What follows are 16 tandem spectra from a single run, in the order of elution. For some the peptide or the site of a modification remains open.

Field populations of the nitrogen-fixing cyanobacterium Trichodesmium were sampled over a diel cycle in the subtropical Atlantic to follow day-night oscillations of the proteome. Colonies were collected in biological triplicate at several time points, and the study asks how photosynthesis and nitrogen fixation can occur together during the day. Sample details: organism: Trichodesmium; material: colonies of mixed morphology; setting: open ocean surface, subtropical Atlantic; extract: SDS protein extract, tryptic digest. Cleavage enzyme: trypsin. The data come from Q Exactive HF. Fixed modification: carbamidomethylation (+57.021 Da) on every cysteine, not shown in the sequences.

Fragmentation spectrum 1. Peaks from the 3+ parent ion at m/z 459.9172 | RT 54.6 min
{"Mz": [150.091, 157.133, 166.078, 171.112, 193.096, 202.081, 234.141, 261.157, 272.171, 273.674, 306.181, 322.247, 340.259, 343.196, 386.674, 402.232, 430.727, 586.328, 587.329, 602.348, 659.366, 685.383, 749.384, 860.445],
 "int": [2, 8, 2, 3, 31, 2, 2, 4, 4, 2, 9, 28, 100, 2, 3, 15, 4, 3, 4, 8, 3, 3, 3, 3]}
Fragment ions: none made
Peptide call: unassigned
Measured neutral mass: 1376.730 Da

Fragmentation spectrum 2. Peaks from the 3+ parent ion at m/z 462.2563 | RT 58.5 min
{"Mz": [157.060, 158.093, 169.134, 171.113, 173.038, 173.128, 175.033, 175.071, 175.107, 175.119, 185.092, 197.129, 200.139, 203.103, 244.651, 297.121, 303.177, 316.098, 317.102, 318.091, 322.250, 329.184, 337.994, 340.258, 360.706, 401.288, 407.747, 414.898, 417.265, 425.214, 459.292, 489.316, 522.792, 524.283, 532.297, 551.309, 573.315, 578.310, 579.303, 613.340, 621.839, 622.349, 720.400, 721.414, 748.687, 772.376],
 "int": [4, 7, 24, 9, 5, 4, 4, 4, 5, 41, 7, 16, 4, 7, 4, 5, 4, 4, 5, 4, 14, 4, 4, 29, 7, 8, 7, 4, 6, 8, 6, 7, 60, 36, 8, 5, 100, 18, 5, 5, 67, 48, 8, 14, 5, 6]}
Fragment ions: none made
Peptide call: no peptide assigned
Measured neutral mass: 1383.747 Da

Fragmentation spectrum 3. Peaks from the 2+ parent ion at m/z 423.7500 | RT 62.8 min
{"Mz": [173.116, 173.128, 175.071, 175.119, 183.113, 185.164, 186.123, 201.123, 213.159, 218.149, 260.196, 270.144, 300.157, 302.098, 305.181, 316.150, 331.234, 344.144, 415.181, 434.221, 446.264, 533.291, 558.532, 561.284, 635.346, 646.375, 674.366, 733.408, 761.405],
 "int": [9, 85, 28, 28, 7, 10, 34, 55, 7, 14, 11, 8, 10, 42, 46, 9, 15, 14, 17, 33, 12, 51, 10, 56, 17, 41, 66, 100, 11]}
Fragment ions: none made
Peptide call: no reliable match
Measured neutral mass: 845.485 Da

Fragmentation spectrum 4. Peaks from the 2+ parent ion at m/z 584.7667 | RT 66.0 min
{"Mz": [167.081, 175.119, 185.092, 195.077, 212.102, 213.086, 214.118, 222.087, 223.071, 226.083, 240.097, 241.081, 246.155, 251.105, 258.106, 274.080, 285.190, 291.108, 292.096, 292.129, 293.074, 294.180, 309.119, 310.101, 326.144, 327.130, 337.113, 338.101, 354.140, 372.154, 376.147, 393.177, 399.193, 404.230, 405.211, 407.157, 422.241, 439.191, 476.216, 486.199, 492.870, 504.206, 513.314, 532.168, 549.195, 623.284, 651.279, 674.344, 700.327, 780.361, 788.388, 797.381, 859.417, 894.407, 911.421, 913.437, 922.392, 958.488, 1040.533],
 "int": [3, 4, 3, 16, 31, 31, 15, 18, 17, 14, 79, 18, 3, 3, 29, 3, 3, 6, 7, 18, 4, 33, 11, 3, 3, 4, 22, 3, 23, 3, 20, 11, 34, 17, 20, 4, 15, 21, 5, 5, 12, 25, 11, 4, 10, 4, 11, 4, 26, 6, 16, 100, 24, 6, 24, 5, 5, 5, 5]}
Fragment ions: [(294.18, "y2 +FK"), (422.24, "y3 +Q"), (700.33, "y5 +DY"), (797.38, "y6 +P"), (399.19, "y6(2+)"), (911.42, "y7 +N"), (258.11, "b2 +EQ"), (372.15, "b3 +N"), (404.23, "y3-H2O"), (405.21, "y3-NH3"), (780.36, "y6-NH3"), (894.41, "y7-NH3"), (240.10, "b2-H2O"), (241.08, "b2-NH3"), (354.14, "b3-H2O"), (185.09, "PD-CO internal"), (212.10, "NP internal"), (213.09, "PD internal"), (292.13, "YQ internal"), (327.13, "NPD internal"), (376.15, "PDY internal"), (407.16, "DYQ internal"), (504.21, "PDYQ internal"), (651.28, "PDYQF internal")]
Peptide call: EQNPDYQFK (likely, 80%)
Measured neutral mass: 1167.519 Da

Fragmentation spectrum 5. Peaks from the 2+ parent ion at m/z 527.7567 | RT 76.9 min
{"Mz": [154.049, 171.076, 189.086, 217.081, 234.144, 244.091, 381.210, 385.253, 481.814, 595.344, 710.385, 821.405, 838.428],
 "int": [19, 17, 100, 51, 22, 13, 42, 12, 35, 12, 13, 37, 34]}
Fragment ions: [(234.14, "y2 +SK"), (381.21, "y3 +F"), (595.34, "y5 +TI"), (838.43, "y7 +QD"), (217.08, "b2 +SE"), (821.41, "y7-NH3"), (189.09, "a2"), (244.09, "QD internal")]
Peptide call: SEQDTIFSK (probable, 90%)
Monoisotopic mass: 1053.4979 Da; Precursor error: +0.9 ppm; Intensity explained: 76%; Measured neutral mass: 1053.499 Da; Order taken from the database: S1-E2, Q3-D4, T5-I6, S8-K9

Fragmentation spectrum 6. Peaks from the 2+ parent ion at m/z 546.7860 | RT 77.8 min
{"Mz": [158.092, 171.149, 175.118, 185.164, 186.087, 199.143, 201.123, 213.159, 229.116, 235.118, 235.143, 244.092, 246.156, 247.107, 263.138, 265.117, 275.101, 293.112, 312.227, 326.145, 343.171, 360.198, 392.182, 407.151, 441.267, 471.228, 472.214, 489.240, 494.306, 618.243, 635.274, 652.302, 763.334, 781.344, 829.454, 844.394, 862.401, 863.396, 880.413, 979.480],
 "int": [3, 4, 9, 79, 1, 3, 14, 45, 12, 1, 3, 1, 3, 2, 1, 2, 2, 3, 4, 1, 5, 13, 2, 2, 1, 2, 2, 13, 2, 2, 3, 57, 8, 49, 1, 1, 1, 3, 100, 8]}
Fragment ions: [(175.12, "y1 +R"), (652.30, "y5"), (781.34, "y6 +E"), (880.41, "y7 +V"), (979.48, "y8 +V"), (213.16, "b2 +LV"), (312.23, "b3 +V"), (441.27, "b4 +E"), (158.09, "y1-NH3"), (635.27, "y5-NH3"), (763.33, "y6-H2O"), (862.40, "y7-H2O"), (185.16, "a2"), (171.15, "VV-CO internal"), (199.14, "VV internal"), (201.12, "VE-CO internal"), (229.12, "VE internal"), (244.09, "EN internal")]
Peptide call: LVVEFENSR (probable, 85%)
Monoisotopic mass: 1091.5611 Da; Precursor error: -3.4 ppm; Intensity explained: 86%; Measured neutral mass: 1091.557 Da; Order taken from the database: F5-S8

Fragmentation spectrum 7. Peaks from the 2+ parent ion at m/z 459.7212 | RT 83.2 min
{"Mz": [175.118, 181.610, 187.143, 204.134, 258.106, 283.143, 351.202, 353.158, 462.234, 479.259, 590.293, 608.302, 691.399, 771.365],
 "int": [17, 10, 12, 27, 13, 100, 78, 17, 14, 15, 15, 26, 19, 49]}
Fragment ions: [(204.13, "y2 +GK"), (351.20, "y3 +F"), (479.26, "y4 +Q"), (608.30, "y5 +E"), (771.37, "y6 +Y"), (462.23, "y4-NH3"), (590.29, "y5-H2O"), (283.14, "a2"), (258.11, "EQ internal")]
Peptide call: FYEQFGK (probable, 95%)
Monoisotopic mass: 917.4283 Da; Precursor error: -0.5 ppm; Intensity explained: 82%; Measured neutral mass: 917.428 Da; Order taken from the database: G6-K7

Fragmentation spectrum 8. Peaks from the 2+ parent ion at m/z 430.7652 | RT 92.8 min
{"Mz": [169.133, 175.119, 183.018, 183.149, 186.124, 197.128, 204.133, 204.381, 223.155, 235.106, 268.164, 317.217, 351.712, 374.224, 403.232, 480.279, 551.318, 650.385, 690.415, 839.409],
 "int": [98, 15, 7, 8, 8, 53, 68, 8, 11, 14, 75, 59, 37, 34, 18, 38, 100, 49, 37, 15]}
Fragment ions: [(204.13, "y2 +GK"), (317.22, "y3 +L"), (480.28, "y4 +Y"), (650.39, "y6 +GI"), (374.22, "y7(2+) +P"), (268.16, "b3 +LPG"), (186.12, "y2-H2O"), (183.15, "a2")]
Peptide call: LPGIYLGK (probable, 95%)
Monoisotopic mass: 859.5167 Da; Precursor error: -1.0 ppm; Intensity explained: 45%; Measured neutral mass: 859.516 Da; Order taken from the database: G7-K8

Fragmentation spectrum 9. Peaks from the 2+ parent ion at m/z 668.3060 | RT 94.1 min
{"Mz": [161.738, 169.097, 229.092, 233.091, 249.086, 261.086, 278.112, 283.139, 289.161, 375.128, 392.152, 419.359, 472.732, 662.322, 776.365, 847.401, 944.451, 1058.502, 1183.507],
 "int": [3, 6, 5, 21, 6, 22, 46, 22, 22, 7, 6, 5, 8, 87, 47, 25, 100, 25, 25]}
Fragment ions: none made
Peptide call: none found
Measured neutral mass: 1334.597 Da

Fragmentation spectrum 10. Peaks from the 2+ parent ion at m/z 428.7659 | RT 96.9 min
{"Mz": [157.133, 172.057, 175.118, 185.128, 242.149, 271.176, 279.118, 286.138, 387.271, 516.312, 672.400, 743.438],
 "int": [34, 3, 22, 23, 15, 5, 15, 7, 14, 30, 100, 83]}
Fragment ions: [(175.12, "y1 +R"), (387.27, "y3 +VL"), (516.31, "y4 +E"), (672.40, "y6 +GV"), (743.44, "y7 +A"), (185.13, "b2 +IA"), (242.15, "b3 +G"), (271.18, "y2-NH3"), (157.13, "a2"), (286.14, "GVE internal")]
Peptide call: IAGVEVLR (probable, 90%)
Monoisotopic mass: 855.5178 Da; Precursor error: -0.6 ppm; Intensity explained: 95%; Measured neutral mass: 855.517 Da; Order taken from the database: V6-L7

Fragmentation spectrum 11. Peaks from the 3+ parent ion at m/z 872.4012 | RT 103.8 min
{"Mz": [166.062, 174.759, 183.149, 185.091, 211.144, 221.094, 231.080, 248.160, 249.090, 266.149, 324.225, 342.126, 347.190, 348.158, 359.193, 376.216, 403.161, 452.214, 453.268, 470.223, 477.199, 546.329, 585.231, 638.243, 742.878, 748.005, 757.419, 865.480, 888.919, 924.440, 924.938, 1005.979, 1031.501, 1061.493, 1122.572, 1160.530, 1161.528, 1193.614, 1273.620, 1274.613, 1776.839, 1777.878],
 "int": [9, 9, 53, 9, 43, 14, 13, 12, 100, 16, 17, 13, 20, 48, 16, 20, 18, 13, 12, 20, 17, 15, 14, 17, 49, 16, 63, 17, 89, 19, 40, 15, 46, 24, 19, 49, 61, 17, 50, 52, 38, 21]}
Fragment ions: none made
Peptide call: none found
Measured neutral mass: 2614.182 Da

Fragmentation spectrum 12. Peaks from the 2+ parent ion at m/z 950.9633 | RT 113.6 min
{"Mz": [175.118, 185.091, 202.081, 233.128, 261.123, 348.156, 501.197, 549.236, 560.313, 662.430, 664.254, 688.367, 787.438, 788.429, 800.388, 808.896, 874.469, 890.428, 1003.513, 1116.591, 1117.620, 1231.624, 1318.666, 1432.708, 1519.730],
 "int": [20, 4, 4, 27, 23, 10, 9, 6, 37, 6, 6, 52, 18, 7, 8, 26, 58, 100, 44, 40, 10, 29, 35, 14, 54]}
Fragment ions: none made
Peptide call: no peptide assigned
Measured neutral mass: 1899.912 Da

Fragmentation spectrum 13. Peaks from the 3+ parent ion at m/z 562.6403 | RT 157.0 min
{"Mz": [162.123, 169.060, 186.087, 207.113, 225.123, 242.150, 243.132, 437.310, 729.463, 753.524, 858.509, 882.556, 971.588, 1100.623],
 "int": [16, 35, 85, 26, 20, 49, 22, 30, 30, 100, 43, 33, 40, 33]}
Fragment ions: [(729.46, "y6"), (858.51, "y7 +E"), (971.59, "y8 +I"), (1100.62, "y9 +E"), (186.09, "b2 +GQ"), (169.06, "b2-NH3"), (225.12, "IE-H2O internal"), (243.13, "IE internal")]
Peptide call: GQATDIEIEAKEILR (probable, 90%)
Monoisotopic mass: 1684.8996 Da; Precursor error: -0.3 ppm; Intensity explained: 55%; Measured neutral mass: 1684.899 Da; Order taken from the database: G1-Q2, A3-I6, A10-R15

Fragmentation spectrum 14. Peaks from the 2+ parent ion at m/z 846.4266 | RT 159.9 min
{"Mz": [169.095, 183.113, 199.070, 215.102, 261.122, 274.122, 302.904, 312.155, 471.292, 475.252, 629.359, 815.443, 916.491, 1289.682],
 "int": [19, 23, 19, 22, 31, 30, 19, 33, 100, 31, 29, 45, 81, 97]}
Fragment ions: [(471.29, "y4"), (629.36, "y6 +GT"), (815.44, "y7 +W"), (916.49, "y8 +T"), (1289.68, "y11 +PYI"), (274.12, "b2 +IC"), (261.12, "PY internal"), (475.25, "PYIT internal")]
Peptide call: ICEPYITWGTPNLK (probable, 90%)
Monoisotopic mass: 1690.8389 Da; Precursor error: -0.1 ppm; Intensity explained: 77%; Measured neutral mass: 1690.839 Da; Order taken from the database: I1-C2, P4-I6, G9-T10, P11-K14

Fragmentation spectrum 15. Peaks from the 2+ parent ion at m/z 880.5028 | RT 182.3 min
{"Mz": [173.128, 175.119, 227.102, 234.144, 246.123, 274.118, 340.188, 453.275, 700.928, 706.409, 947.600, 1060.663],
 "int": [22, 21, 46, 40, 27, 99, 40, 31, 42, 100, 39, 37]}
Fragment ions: [(234.14, "y2 +SK"), (706.41, "y6"), (1060.66, "y9 +ILK"), (274.12, "b2 +SW"), (246.12, "a2"), (227.10, "PE internal"), (340.19, "PEL internal")]
Peptide call: SWSPELILKPYIVSK (possible, 45%) or SWSPELIIKPYIVSK (possible, 45%)
Measured neutral mass: 1758.991 Da

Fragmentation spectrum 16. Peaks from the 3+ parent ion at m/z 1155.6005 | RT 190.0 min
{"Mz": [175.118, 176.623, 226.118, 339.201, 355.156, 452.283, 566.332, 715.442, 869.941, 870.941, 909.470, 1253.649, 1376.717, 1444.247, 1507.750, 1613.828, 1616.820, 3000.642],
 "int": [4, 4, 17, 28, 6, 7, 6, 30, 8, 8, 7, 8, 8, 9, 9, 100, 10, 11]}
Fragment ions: none made
Peptide call: no peptide assigned
Measured neutral mass: 3463.780 Da